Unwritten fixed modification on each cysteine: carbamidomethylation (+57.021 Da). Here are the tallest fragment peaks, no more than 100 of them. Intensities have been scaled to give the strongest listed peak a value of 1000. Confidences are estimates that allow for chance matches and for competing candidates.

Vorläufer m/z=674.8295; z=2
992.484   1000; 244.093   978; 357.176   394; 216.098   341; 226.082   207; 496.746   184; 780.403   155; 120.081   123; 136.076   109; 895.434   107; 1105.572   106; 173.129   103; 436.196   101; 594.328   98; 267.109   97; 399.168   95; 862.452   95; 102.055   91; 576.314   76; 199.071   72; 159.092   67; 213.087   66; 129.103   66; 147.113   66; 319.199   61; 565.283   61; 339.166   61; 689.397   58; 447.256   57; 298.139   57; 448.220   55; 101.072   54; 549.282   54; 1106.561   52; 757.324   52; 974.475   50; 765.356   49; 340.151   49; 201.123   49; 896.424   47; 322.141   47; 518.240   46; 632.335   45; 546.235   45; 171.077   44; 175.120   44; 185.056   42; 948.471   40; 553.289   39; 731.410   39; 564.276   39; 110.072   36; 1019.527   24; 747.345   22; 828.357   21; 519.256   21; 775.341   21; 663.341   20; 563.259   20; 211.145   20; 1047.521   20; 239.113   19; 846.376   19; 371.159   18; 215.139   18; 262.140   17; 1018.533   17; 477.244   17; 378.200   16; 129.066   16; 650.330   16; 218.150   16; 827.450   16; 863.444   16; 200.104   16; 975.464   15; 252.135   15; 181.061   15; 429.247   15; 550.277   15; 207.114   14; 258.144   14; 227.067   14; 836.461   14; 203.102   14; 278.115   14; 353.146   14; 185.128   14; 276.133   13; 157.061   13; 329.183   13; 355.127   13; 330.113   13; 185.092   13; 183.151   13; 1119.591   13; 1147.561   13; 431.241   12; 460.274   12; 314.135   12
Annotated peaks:
101.072 → imm Q
102.055 → imm E
120.081 → imm F
129.103 → y1-H2O
147.113 → y1
159.092 → imm W
183.151 → internal LP-CO
185.092 → internal PD-CO
201.123 → y2-NH3
211.145 → internal LP
213.087 → internal PD
216.098 → a2
218.150 → y2
226.082 → b2-H2O
227.067 → b2-NH3
244.093 → b2
276.133 → internal FQ
319.199 → y3
329.183 → a3
339.166 → b3-H2O
340.151 → b3-NH3
357.176 → b3
399.168 → internal PDW
429.247 → y4-H2O
447.256 → y4
448.220 → y7(2+)
496.746 → y8(2+)
546.235 → internal PDWF
553.289 → y9(2+)
563.259 → internal WFQT
576.314 → y5-H2O
594.328 → y5
775.341 → internal PDWFQT
780.403 → y6
895.434 → y7
974.475 → y8-H2O
975.464 → y8-NH3
992.484 → y8
1105.572 → y9
Peptide matches:
#1 NELPDWFQTAK 99%
Elemental formula: C62H89N15O19 | Theoretical neutral mass: 1347.6459 Da | Error: -1.1 ppm | Source protein: Tight junction protein 2 (TJP2, Q9UDY2) | Position in protein: 749-759 | Observed mass: 1347.644 Da

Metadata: The biological source of the sample is Homo sapiens. The sample: run type: fraction series; strain: Hep3B; material: cells; health: hepatocellular carcinoma; method: Q Exactive, data-dependent LC-MS/MS; fraction: fraction 7. Fragmentation = HCD.